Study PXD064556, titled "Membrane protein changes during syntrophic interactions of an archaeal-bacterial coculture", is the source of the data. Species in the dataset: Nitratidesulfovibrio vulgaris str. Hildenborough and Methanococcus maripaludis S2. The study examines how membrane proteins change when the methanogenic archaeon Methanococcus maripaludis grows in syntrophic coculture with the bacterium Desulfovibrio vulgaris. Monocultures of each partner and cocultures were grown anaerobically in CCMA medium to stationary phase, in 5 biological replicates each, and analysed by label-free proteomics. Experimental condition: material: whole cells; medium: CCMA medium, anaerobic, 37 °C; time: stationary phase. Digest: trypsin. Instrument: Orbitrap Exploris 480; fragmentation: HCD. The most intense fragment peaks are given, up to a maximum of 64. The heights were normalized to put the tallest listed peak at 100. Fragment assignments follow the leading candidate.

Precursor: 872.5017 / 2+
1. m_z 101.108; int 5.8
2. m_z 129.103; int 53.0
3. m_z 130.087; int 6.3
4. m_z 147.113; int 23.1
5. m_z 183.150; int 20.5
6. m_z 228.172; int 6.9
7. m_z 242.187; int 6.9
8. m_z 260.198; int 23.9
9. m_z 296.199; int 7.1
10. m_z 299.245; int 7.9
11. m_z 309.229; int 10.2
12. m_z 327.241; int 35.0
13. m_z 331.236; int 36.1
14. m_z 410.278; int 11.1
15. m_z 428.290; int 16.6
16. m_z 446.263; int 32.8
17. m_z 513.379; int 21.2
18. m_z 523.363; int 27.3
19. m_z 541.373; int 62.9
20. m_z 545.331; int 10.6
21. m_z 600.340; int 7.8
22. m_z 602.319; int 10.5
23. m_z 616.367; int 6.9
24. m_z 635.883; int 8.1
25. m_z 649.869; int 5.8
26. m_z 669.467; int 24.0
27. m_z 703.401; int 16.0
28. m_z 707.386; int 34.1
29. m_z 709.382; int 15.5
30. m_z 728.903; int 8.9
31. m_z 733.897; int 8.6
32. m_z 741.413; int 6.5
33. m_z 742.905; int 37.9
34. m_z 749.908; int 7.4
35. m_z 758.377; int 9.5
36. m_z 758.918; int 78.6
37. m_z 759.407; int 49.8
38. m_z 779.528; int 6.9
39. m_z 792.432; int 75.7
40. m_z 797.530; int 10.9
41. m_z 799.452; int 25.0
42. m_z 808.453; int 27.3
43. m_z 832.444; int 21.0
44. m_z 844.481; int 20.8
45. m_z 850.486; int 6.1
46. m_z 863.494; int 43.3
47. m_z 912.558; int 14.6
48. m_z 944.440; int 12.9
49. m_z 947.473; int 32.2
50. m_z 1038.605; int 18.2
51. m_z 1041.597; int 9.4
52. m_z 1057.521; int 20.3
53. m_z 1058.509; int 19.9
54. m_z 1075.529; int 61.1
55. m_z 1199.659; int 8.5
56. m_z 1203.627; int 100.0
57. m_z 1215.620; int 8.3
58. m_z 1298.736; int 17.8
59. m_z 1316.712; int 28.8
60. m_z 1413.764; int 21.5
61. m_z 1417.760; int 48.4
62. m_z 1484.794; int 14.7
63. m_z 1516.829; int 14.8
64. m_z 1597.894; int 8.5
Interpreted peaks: y1+ +K 147.11, y2+ +L 260.20, y3+ +A 331.24, y4+ +D 446.26, y5+ +V 545.33, y6+ +A 616.37, y7+ +S 703.40, y8+ +E 832.44, y9+ +D 947.47, y10+ +Q 1075.53, y11+ +K 1203.63, y11++ 602.32, y12+ +I 1316.71, y13+ +T 1417.76, y13++ 709.38, y14+ +V 1516.83, y14++ 758.92, y15++ +V 808.45, b2+ +KV 228.17, b3+ +V 327.24, b4+ +T 428.29, b5+ +I 541.37, b6+ +K 669.47, b7+ +Q 797.53, b8+ +D 912.56, b9+ +E 1041.60, b11+ +SA 1199.66, b11++ 600.34, b12+ +V 1298.74, b12++ 649.87, b13+ +D 1413.76, b13++ 707.39, b14+ +A 1484.79, b14++ 742.91, b15+ +L 1597.89, b15++ 799.45, y1-H2O+ 129.10, y1-NH3+ 130.09, y2-H2O+ 242.19, y10-H2O+ 1057.52, y10-NH3+ 1058.51, y14-H2O++ 749.91, b3-H2O+ 309.23, b4-H2O+ 410.28, b5-H2O+ 523.36, b14-H2O++ 733.90, a1+ 101.11, a3+ 299.25, a5+ 513.38, precursor-H2O++ 863.49
Match: KVVTIKQDESAVDALK, 0.99
Mods: none; Matched intensity: 82%; Bond coverage: 15 of 15; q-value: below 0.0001; Protein match: Conserved hypothetical archaeal protein with 2 CBS domains (MMP0407, Q6M064); Protein positions: 81-96; Protein's organism: Methanococcus maripaludis; Neutral mass: 1742.989 Da; Residues the ladder does not order: none